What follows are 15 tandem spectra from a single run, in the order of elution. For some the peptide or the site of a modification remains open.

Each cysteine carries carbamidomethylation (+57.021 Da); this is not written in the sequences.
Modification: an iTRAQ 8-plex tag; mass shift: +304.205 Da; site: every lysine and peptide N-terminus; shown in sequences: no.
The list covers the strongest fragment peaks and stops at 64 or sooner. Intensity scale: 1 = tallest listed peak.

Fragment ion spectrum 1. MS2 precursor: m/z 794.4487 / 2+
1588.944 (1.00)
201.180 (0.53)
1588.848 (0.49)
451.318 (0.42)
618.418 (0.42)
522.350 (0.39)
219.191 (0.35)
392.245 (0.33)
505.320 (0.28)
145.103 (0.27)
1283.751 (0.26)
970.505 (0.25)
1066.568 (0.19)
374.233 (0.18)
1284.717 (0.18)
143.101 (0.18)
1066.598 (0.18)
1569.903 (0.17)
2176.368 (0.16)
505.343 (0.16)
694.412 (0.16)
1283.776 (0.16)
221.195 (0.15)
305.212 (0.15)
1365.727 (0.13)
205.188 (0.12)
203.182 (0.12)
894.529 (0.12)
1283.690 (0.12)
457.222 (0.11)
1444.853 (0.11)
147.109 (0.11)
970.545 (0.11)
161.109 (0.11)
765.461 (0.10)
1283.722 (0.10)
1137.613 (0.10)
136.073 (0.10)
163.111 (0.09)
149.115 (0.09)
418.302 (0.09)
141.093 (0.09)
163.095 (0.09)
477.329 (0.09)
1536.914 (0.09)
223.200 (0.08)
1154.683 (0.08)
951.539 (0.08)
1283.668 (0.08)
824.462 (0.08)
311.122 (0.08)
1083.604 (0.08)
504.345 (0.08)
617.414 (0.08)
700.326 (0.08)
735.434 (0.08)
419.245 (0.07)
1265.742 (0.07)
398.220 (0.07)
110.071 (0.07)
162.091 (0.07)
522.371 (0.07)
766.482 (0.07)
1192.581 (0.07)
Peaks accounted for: 451.318 -> y1; 522.350 -> y2; 694.412 -> y4; 970.505 -> y6; 1083.604 -> y7; 392.245 -> b1; 505.320 -> b2; 618.418 -> b3; 894.529 -> b5; 951.539 -> b6; 1066.568 -> b7; 1137.613 -> b8; 504.345 -> y2-H2O; 477.329 -> a2; 305.212 -> intact tag
Possible sequences:
  SLIFQ[Deamidated]GDAK (0.98)

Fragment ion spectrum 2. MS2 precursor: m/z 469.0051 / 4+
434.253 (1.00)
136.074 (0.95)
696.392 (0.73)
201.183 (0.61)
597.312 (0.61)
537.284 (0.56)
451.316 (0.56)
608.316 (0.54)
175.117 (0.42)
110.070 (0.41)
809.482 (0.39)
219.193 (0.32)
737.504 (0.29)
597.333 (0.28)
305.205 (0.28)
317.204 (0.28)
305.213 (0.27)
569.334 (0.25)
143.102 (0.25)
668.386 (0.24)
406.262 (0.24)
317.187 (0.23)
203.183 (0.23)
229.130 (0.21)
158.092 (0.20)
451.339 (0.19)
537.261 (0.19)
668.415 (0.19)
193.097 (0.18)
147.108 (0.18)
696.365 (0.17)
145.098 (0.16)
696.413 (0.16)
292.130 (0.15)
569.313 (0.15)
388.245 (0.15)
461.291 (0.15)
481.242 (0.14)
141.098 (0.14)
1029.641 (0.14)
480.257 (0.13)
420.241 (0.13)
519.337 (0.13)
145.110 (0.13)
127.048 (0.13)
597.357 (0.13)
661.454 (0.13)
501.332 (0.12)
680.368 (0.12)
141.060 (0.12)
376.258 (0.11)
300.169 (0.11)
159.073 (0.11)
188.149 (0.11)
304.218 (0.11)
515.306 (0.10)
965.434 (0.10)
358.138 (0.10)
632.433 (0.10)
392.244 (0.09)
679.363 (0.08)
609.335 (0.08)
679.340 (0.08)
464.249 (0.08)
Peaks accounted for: 175.117 -> y1; 317.187 -> y3; 480.257 -> y4; 537.284 -> y5; 608.316 -> y6; 679.363 -> y7; 434.253 -> b1; 597.312 -> b2; 696.392 -> b3; 809.482 -> b4; 158.092 -> y1-NH3; 229.130 -> y2-NH3; 300.169 -> y3-NH3; 406.262 -> a1; 569.334 -> a2; 668.386 -> a3; 464.249 -> p-H2O++++; 292.130 -> int AGY; 136.074 -> Imm-Y; 305.213 -> intact tag; 680.368 -> y7 13C
Possible sequences:
  EYVIVGGGNAAGYAAR at M+1 (0.90)
  EYVIVGGGN[Deamidated]AAGYAAR (0.10)

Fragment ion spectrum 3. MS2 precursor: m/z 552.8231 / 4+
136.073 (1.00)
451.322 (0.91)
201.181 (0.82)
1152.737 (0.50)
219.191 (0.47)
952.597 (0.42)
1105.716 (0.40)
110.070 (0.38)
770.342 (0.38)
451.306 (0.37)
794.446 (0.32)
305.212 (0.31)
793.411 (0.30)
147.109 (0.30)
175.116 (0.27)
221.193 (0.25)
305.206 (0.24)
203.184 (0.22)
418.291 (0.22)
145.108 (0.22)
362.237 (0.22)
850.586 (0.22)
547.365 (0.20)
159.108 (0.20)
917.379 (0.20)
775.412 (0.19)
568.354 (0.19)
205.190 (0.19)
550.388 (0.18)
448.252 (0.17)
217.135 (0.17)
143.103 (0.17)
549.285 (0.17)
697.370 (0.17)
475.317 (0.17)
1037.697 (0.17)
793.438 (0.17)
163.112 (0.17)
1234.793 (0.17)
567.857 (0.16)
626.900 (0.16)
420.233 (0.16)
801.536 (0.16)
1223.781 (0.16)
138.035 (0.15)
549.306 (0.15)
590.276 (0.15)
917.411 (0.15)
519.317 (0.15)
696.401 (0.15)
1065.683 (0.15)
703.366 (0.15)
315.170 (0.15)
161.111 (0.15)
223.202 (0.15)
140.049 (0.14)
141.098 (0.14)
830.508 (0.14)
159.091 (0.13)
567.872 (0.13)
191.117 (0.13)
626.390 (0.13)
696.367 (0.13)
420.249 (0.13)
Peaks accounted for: 175.116 -> y1; 448.252 -> y4; 549.306 -> y5; 696.367 -> y6; 793.411 -> y7; 952.597 -> b4; 1065.683 -> b5; 1152.737 -> b6; 626.390 -> b7++; 775.412 -> y7-H2O; 567.857 -> b6-H2O++; 568.354 -> b6-NH3++; 136.073 -> Imm-Y; 305.212 -> intact tag; 697.370 -> y6 13C
Possible sequences:
  KTGGISVYPFTSSVR at M+1 (0.99)

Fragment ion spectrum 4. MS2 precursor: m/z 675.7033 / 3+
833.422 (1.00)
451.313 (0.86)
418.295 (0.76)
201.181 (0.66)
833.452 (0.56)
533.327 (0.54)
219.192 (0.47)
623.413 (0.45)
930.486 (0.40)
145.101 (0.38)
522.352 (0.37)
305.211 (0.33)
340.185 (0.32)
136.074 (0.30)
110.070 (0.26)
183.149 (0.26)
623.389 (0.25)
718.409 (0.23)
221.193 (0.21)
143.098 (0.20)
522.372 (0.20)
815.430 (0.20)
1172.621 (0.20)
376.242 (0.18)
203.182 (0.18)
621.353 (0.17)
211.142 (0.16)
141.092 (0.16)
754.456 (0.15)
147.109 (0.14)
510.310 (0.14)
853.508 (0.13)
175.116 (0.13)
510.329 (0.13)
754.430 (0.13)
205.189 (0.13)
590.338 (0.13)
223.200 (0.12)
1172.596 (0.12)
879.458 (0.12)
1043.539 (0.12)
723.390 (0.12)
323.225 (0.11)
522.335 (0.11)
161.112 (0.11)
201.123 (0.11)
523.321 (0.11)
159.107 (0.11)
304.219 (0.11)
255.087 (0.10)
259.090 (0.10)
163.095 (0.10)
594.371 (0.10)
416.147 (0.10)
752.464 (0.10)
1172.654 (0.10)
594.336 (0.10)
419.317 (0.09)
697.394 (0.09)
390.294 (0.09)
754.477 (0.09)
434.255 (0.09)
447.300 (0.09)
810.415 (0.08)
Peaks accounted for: 451.313 -> y1; 522.352 -> y2; 623.413 -> y3; 754.456 -> y4; 853.508 -> y5; 418.295 -> b1; 533.327 -> b2; 590.338 -> b3; 718.409 -> b4; 833.422 -> b5; 930.486 -> b6; 1172.621 -> b8; 815.430 -> b5-H2O; 390.294 -> a1; 340.185 -> int PLE; 305.211 -> intact tag
Possible sequences:
  LN[Deamidated]GQDPLEVMTAK (0.99)

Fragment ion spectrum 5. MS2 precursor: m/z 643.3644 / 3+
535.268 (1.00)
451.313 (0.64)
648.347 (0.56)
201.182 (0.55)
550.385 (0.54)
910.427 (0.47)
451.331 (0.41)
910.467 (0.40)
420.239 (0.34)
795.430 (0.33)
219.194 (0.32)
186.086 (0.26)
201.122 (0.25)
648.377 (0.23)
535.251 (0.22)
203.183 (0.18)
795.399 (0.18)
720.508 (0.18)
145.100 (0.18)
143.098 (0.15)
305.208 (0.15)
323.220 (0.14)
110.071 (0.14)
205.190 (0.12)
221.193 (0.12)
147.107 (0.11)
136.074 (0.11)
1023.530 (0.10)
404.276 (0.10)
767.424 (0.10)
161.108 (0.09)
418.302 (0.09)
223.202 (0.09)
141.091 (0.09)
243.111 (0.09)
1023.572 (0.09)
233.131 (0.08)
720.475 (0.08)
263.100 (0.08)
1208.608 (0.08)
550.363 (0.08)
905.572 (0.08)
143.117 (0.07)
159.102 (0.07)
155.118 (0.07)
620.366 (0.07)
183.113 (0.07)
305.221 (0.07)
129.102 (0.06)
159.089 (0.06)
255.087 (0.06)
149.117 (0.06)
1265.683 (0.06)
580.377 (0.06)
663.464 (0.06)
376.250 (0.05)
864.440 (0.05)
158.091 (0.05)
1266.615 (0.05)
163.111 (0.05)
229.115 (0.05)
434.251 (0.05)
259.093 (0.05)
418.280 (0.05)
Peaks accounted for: 451.313 -> y1; 550.385 -> y2; 663.464 -> y3; 905.572 -> y6; 420.239 -> b1; 535.268 -> b2; 648.347 -> b3; 795.430 -> b4; 1023.530 -> b6; 1208.608 -> b8; 767.424 -> a4
Possible sequences:
  DDLFN[Deamidated]INAGIVK (0.90)

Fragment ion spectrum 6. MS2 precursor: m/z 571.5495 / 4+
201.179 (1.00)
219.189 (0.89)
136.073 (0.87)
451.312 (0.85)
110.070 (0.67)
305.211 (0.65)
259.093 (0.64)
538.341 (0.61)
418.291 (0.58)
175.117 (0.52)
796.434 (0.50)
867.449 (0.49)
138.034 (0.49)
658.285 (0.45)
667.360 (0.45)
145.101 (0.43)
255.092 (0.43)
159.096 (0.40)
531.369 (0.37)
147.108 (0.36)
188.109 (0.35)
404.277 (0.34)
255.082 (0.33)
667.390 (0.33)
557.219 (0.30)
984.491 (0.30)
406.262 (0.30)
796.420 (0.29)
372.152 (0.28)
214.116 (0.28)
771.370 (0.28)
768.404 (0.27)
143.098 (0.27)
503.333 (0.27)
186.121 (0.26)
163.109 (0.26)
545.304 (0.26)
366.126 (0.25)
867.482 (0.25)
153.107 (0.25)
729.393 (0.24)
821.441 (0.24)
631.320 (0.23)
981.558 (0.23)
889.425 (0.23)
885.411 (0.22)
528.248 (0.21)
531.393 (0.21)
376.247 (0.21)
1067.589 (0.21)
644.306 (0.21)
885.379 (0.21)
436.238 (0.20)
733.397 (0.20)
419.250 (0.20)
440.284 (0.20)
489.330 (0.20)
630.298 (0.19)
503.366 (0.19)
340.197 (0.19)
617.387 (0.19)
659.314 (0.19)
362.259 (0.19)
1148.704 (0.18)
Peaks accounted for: 451.312 -> y1; 538.341 -> y2; 667.390 -> y3; 796.434 -> y4; 729.393 -> y7-H2O++; 305.211 -> intact tag
Possible sequences:
  MSEGVSCKEESK (0.25)
  LSFADVMQFADFGPK at M+2 (0.05)

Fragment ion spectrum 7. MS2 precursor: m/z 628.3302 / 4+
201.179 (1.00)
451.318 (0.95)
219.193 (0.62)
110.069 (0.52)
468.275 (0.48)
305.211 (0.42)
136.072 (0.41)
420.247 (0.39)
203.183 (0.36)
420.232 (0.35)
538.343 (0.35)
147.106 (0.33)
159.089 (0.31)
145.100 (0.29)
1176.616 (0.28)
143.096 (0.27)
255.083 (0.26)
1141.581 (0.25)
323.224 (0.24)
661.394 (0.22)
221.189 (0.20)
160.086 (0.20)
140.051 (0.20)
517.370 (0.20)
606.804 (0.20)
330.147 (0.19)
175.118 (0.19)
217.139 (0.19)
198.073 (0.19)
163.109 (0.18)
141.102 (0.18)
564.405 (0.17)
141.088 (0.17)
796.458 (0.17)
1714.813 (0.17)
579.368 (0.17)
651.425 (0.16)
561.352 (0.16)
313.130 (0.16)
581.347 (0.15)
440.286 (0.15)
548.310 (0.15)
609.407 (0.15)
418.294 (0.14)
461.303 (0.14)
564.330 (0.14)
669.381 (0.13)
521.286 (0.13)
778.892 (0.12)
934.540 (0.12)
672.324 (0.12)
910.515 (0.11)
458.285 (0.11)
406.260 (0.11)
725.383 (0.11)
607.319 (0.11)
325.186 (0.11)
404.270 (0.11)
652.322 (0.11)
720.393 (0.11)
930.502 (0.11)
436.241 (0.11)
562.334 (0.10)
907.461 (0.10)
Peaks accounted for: 451.318 -> y1; 538.343 -> y2; 420.247 -> b1; 548.310 -> b3; 661.394 -> b4; 1176.616 -> b9; 778.892 -> b13++; 930.502 -> b7-H2O; 110.069 -> Imm-H
Possible sequences:
  DGAIDATLDHAN[Deamidated]GWMVSK (0.35)
  DGAIDATLDHANGWMVSK at M+1 (0.10)

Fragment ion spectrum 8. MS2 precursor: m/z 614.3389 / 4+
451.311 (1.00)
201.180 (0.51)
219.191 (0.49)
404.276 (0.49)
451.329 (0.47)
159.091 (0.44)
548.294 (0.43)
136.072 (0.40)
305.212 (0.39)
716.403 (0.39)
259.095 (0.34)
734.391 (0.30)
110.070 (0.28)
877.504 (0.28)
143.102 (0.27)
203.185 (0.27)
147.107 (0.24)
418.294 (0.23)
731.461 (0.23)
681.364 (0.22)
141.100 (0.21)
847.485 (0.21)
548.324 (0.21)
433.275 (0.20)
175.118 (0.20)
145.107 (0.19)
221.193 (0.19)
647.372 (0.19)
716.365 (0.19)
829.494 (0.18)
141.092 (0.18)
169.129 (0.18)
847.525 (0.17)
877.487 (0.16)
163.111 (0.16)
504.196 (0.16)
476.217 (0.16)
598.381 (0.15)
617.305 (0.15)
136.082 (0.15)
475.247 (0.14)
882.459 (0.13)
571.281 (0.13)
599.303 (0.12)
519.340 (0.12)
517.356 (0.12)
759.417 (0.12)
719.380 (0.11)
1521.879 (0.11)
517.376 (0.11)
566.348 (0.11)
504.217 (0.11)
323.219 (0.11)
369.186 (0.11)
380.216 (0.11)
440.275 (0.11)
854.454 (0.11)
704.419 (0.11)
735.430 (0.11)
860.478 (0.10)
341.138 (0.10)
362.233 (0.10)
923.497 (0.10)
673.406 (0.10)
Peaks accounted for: 451.311 -> y1; 566.348 -> y2; 681.364 -> y3; 877.487 -> y5; 362.233 -> b1; 433.275 -> b2; 548.294 -> b3; 647.372 -> b4; 734.391 -> b5; 847.485 -> b6; 548.324 -> y2-H2O; 860.478 -> y5-NH3; 305.212 -> intact tag
Possible sequences:
  GADVSLPAGNYLIPVDDK at M+2 (0.75)
  GADVSLPAGN[Deamidated]YLIPVDDK at M+1 (0.20)

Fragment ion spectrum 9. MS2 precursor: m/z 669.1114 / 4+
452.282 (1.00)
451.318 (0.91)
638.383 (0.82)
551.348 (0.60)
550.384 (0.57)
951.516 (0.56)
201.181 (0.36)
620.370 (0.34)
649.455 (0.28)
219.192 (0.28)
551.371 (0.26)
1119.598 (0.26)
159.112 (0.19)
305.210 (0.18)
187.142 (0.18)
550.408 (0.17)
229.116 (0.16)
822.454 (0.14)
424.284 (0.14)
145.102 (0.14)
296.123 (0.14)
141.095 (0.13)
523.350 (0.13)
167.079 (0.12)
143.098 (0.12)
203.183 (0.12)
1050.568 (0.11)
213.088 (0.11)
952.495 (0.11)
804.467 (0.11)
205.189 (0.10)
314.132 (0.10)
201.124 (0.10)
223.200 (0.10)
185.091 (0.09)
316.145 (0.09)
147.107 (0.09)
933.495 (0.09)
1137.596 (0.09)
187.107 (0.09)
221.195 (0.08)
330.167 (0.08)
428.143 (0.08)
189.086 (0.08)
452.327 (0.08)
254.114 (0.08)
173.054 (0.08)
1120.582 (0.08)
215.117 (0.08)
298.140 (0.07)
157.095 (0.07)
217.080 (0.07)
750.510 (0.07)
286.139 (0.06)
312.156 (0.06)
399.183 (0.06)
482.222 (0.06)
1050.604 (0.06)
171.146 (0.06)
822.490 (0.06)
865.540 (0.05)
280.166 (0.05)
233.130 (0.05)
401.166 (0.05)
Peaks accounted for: 451.318 -> y1; 550.384 -> y2; 649.455 -> y3; 750.510 -> y4; 452.282 -> b1; 551.348 -> b2; 638.383 -> b3; 822.454 -> b5; 951.516 -> b6; 1050.568 -> b7; 1137.596 -> b8; 620.370 -> b3-H2O; 804.467 -> b5-H2O; 933.495 -> b6-H2O; 1119.598 -> b8-H2O; 424.284 -> a1; 523.350 -> a2; 159.112 -> int VS-CO; 173.054 -> int DG; 185.091 -> int SP; 187.107 -> int VS; 189.086 -> int SE-CO; 201.124 -> int TV; 217.080 -> int SE; 229.116 -> int EV; 286.139 -> int LDG; 296.123 -> int PSE-H2O; 312.156 -> int VET-H2O; 314.132 -> int PSE; 330.167 -> int VET; 401.166 -> int SPSE; 305.210 -> intact tag
Possible sequences:
  FVSPSEVSVETLDGGNTVVK at M+1 (0.45)
  FVSPSEVSVETLDGGN[Deamidated]TVVK (0.40)

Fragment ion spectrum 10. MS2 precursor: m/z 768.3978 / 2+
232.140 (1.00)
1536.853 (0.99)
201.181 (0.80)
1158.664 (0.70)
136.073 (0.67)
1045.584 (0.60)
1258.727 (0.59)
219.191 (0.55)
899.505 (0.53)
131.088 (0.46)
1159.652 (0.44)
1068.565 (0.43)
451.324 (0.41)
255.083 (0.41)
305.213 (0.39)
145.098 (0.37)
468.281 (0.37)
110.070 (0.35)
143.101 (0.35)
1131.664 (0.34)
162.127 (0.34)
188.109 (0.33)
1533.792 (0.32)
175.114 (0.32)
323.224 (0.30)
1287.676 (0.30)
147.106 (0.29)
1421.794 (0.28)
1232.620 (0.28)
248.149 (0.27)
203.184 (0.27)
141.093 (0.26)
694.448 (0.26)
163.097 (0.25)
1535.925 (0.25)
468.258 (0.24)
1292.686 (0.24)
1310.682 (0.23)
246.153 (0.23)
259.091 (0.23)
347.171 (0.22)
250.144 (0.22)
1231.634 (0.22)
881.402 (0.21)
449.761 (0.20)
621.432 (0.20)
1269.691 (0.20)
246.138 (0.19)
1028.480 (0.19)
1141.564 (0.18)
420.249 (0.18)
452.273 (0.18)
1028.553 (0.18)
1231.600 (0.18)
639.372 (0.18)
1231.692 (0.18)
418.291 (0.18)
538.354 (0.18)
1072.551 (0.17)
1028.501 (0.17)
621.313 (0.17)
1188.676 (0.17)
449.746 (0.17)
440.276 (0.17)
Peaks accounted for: 232.140 -> y2; 347.171 -> y3; 1068.565 -> y10; 468.281 -> b1; 694.448 -> b3; 1287.676 -> b9-NH3; 440.276 -> a1; 136.073 -> Imm-Y; 305.213 -> intact tag
Possible sequences:
  YLLAFGGYN[Deamidated]GR (0.30)

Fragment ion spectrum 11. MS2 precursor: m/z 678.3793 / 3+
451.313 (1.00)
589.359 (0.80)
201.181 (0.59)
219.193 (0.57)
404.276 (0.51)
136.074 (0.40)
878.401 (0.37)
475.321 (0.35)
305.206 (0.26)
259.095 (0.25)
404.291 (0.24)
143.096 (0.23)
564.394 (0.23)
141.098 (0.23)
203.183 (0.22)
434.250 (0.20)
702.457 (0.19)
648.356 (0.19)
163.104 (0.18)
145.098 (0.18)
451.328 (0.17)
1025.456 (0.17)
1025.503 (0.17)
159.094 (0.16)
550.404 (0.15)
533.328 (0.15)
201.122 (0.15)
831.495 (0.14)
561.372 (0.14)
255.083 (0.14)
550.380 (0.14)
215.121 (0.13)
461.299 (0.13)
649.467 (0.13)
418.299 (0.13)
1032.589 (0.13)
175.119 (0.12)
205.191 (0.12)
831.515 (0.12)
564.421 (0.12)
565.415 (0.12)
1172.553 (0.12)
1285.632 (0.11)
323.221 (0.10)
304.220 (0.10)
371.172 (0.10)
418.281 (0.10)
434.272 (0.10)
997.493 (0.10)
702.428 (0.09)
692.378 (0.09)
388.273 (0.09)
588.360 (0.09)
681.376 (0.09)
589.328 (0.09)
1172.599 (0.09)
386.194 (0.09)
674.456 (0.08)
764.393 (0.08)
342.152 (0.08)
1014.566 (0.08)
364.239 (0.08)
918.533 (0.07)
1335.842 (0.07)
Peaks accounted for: 451.313 -> y1; 550.380 -> y2; 649.467 -> y3; 434.250 -> b1; 533.328 -> b2; 648.356 -> b3; 878.401 -> b5; 1025.456 -> b6; 1172.553 -> b7; 1285.632 -> b8
Possible sequences:
  EVDN[Deamidated]DFFLVVVK (0.95)

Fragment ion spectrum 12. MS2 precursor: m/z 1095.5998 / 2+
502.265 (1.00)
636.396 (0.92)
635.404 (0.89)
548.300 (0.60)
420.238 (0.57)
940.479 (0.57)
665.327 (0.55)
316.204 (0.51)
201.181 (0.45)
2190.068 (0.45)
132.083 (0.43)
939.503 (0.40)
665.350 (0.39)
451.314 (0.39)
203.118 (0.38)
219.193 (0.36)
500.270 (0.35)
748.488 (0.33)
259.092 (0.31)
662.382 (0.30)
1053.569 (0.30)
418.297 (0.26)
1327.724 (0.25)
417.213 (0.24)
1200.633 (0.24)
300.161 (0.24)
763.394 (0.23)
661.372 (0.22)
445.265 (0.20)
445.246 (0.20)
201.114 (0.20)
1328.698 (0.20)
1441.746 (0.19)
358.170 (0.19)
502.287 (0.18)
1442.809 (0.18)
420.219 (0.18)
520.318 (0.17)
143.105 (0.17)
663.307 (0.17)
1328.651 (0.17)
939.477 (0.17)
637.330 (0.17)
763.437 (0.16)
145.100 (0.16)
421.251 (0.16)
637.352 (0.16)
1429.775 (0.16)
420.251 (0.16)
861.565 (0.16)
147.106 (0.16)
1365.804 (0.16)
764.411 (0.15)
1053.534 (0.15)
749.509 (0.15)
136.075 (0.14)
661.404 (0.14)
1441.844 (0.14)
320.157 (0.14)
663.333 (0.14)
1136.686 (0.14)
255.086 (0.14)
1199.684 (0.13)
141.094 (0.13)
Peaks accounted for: 451.314 -> y1; 635.404 -> y3; 748.488 -> y4; 861.565 -> y5; 1365.804 -> y9; 420.238 -> b1; 548.300 -> b2; 661.372 -> b3; 939.477 -> b5; 1328.651 -> b8; 1441.746 -> b9; 136.075 -> Imm-Y; 940.479 -> b5 13C
Possible sequences:
  DQIYDIFQ[Deamidated]LLPSK at M+1 (0.90)

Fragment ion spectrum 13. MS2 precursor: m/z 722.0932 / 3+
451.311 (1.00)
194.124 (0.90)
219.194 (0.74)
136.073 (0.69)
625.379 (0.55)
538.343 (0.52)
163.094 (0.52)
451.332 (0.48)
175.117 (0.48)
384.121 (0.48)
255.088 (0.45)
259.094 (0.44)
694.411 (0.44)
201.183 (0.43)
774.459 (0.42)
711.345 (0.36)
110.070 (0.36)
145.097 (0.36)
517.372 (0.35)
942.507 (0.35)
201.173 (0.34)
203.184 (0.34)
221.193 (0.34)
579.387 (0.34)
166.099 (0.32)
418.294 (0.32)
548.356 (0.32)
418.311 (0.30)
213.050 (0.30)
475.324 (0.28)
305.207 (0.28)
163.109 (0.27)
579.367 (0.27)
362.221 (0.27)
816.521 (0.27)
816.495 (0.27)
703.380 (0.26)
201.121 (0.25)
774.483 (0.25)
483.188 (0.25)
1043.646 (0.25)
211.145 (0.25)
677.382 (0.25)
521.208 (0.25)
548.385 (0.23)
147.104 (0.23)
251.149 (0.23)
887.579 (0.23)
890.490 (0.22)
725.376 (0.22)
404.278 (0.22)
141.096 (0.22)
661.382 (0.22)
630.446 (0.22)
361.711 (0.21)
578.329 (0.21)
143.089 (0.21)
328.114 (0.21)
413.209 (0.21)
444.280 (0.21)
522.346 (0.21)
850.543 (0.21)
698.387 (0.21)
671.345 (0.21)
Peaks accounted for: 451.311 -> y1; 522.346 -> y2; 579.367 -> y3; 850.543 -> y6; 475.324 -> b2; 661.382 -> b4; 774.459 -> b5; 305.207 -> intact tag
Possible sequences:
  GIGEILAN[Deamidated]QLASLGAK (0.20)
  GIGEILANQLASLGAK at M+1 (0.15)
  GIGEILANQ[Deamidated]LASLGAK (0.05)

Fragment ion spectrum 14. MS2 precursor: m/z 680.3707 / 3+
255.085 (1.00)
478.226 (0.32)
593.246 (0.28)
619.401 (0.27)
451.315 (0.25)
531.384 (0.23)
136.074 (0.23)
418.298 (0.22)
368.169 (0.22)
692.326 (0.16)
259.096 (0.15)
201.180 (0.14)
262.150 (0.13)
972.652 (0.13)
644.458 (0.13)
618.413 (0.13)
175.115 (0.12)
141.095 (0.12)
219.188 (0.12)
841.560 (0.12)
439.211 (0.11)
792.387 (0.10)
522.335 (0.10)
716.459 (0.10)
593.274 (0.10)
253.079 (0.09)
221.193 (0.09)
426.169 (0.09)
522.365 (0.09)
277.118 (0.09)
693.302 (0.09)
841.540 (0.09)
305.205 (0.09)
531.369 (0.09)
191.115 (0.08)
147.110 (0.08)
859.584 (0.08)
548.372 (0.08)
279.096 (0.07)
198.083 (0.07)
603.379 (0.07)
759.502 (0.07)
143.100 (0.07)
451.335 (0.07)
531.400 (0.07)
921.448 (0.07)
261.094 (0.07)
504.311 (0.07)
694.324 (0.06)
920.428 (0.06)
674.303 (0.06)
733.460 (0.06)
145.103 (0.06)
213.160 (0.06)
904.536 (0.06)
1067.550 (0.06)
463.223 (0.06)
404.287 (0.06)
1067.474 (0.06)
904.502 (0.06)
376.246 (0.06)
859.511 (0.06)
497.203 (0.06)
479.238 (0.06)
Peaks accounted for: 262.150 -> y2; 478.226 -> y4; 593.246 -> y5; 692.326 -> y6; 920.428 -> y8; 418.298 -> b1; 531.384 -> b2; 644.458 -> b3; 972.652 -> b6; 674.303 -> y6-H2O; 841.540 -> b5-H2O
Possible sequences:
  LLINTLFEVVN[Deamidated]SESR (0.99)

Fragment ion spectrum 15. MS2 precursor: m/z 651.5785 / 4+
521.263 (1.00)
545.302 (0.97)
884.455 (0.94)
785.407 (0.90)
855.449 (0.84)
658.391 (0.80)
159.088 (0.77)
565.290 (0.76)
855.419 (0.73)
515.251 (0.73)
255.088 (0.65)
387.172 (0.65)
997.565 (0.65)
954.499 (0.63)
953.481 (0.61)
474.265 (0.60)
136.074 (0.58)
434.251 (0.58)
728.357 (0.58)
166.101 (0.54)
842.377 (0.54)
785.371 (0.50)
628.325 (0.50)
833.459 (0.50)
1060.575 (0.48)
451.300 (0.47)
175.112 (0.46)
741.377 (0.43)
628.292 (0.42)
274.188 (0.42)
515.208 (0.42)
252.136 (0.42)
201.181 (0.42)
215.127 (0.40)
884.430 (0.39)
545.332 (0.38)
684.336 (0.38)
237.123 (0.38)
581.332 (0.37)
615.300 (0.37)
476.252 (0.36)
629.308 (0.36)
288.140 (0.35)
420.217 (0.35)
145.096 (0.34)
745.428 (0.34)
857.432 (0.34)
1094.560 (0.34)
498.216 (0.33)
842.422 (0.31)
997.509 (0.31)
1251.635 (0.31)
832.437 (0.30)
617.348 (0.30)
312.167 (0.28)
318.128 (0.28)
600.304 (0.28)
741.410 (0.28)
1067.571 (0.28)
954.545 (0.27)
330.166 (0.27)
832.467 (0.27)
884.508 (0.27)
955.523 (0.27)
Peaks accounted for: 274.188 -> y2; 474.265 -> y4; 545.302 -> y5; 658.391 -> y6; 745.428 -> y7; 832.467 -> y8; 1060.575 -> y10; 434.251 -> b1; 565.290 -> b2; 728.357 -> b3; 136.074 -> Imm-Y
Possible sequences:
  EMYNPATWMLEVSSIAAEVR at M+2 (0.90)
  EMYN[Deamidated]PATWMLEVSSIAAEVR at M+1 (0.05)

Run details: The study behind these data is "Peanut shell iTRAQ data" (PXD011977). This sample is of Arachis hypogaea origin. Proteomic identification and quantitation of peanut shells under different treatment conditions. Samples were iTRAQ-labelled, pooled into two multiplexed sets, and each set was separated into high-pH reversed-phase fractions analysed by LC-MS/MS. Experimental condition: run type: fraction series; material: shell; extract: high-pH reversed-phase peptide fraction; itraq channels: mixed treatment conditions. Proteolysis: trypsin. The data come from TripleTOF 5600.